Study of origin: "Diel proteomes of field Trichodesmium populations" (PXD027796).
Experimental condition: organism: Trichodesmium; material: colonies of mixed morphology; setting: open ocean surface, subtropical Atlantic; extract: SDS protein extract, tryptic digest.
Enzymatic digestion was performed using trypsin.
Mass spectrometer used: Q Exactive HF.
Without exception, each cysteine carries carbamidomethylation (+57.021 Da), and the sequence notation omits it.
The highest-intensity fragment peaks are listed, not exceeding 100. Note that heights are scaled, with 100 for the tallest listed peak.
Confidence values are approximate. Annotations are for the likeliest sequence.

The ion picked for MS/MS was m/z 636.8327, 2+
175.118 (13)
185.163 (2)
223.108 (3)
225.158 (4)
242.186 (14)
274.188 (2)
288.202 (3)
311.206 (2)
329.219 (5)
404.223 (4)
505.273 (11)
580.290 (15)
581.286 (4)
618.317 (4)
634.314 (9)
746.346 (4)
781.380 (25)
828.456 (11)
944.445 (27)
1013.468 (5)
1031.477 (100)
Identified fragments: 175.12 (y1); 404.22 (y4); 505.27 (y5); 634.31 (y6); 781.38 (y7); 944.45 (y8); 1031.48 (y9); 580.29 (y10^2+); 242.19 (b2); 329.22 (b3); 1013.47 (y9-H2O); 225.16 (b2-NH3); 311.21 (b3-H2O)
Plausible peptides:
  LKSYFETGTAR | 99%
Calculated mass: 1271.6510 Da
Explained intensity: 88%
Bonds covered: 8 of 10
Residues whose order the peaks leave open: G8-A10